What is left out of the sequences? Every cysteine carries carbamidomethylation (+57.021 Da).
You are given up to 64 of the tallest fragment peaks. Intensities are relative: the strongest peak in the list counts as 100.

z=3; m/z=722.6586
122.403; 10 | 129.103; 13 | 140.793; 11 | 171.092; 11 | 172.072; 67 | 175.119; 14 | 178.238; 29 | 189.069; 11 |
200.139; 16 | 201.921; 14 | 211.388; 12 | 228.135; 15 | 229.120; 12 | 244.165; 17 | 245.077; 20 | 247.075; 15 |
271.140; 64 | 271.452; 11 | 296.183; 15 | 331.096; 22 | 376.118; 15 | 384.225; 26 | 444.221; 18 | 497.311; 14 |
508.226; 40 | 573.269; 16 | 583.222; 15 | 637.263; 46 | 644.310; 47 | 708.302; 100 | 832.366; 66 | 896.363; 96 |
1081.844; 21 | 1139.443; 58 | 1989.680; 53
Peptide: GNVLLMGDNIGDAGMAEGM[Oxidation]ER
Estimated probability: 99%
Mods: oxidation on M19
Formula: C86H144N26O33S3
Error: -0.5 ppm
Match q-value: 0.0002
Source protein: 5'-nucleotidase (LOC113508579, A0A7E5X2R7)
Residues: 229-249
Peaks accounted for:
122.403; 10 (unknown) | 129.103; 13 (unknown) | 140.793; 11 (unknown) | 171.092; 11 (unknown) | 172.072; 67 (b2) | 175.119; 14 (y1) | 178.238; 29 (unknown) | 189.069; 11 (internal MG) |
200.139; 16 (internal NI-CO) | 201.921; 14 (unknown) | 211.388; 12 (unknown) | 228.135; 15 (internal NI) | 229.120; 12 (unknown) | 244.165; 17 (unknown) | 245.077; 20 (unknown) | 247.075; 15 (unknown) |
271.140; 64 (b3) | 271.452; 11 (unknown) | 296.183; 15 (unknown) | 331.096; 22 (unknown) | 376.118; 15 (unknown) | 384.225; 26 (b4) | 444.221; 18 (y4-CH4SO) | 497.311; 14 (b5) |
508.226; 40 (y4) | 573.269; 16 (unknown) | 583.222; 15 (unknown) | 637.263; 46 (y5) | 644.310; 47 (unknown) | 708.302; 100 (y6) | 832.366; 66 (y8-CH4SO) | 896.363; 96 (y8) |
1081.844; 21 (unknown) | 1139.443; 58 (y11) | 1989.680; 53 (unknown)

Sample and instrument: Species in the dataset: Spodoptera frugiperda and Trichoplusia ni. Sample conditions: strain: High Five; material: cells; extract: tryptic peptides, high pH reversed-phase prefractionated; method: MaxQuant Andromeda peak list, HCD FTMS. The peptides result from digestion with trypsin. Where isotope peaks gave a fragment's charge, it was converted to its singly charged m/z.